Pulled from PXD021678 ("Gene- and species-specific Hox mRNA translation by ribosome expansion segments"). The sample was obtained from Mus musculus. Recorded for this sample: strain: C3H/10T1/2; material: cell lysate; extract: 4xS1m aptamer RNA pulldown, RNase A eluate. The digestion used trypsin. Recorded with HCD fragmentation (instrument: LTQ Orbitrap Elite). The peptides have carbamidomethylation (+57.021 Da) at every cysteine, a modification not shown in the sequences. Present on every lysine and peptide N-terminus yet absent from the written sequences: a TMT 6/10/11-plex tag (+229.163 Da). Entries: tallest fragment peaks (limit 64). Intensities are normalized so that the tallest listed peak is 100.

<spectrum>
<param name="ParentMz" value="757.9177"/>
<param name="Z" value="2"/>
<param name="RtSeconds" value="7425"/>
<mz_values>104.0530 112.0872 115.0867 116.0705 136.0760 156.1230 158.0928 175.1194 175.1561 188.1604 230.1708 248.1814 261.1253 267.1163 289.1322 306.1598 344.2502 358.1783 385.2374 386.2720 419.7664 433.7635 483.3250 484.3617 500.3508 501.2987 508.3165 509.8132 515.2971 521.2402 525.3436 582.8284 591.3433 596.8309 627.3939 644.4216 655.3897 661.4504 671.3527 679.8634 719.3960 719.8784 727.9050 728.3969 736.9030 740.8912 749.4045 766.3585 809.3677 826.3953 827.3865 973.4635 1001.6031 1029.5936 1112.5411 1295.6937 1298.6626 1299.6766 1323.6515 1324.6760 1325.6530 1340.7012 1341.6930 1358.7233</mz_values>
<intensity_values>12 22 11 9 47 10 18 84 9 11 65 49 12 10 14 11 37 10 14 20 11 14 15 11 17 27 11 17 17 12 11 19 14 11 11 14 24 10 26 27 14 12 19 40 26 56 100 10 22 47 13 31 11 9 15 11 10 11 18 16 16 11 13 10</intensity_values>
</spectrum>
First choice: RRFPPYYMR (confident)
Modified residues: only the fixed ones
Explained intensity: 46%
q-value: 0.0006
From protein: Y-box-binding protein 1 (Ybx1, P62960)
Location: 189-197
Organism: Mus musculus
Observed mass: 1513.821 Da
Interpreted peaks:
  104.0530 immonium M
  112.0872 immonium R-NH3
  136.0760 immonium Y
  158.0928 y1-NH3
  175.1194 y1
  230.1708 intact tag
  289.1322 y2-NH3
  306.1598 y2
  358.1783 internal PPY
  385.2374 b4-NH3++
  386.2720 b1
  433.7635 b5-NH3++
  515.2971 b6-NH3++
  521.2402 internal PPYY
  525.3436 b2-NH3
  596.8309 b7-NH3++
  661.4504 a3
  749.4045 parent-NH3++
  809.3677 y6-NH3
  826.3953 y6
  973.4635 y7
  1029.5936 b6-NH3
  1112.5411 y8-NH3